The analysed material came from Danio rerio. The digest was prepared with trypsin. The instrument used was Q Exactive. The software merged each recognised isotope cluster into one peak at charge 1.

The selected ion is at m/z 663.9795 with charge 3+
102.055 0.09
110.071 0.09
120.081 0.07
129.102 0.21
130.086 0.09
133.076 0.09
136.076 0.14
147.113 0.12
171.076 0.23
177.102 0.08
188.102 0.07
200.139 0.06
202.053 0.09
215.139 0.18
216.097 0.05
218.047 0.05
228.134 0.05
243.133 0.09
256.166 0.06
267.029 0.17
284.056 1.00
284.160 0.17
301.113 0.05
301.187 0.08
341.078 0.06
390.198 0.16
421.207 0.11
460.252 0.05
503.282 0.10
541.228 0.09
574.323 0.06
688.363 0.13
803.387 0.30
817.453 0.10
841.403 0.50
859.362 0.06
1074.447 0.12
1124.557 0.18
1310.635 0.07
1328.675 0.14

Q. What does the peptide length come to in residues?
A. Number of residues: 17.

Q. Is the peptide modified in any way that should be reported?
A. No modifications to list.

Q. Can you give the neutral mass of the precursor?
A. 1988.917 Da, found by subtracting 1.00728 from the m/z and multiplying the difference by 3.

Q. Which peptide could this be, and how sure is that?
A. LEDKDEETNLDNALNEK
How sure: very strong, 99%

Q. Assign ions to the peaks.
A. {"147.113": "y1", "390.198": "y3", "503.282": "y4", "574.323": "y5", "688.363": "y6", "803.387": "y7", "243.133": "b2", "859.362": "b7", "1074.447": "b9", "129.102": "y1-H2O", "130.086": "y1-NH3", "215.139": "a2", "301.113": "int. DNA", "102.055": "imm E"}

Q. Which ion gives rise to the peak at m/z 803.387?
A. The peak at m/z 803.387 comes from y7, that is, the last 7 residues (DNALNEK), charge 1+.

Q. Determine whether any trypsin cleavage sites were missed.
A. Yes, 1; the enzyme did not cut after K4.

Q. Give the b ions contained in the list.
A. b2, b7 and b9.

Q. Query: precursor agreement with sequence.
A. Referenced to the computed m/z of 663.9798, the error is -0.4 ppm.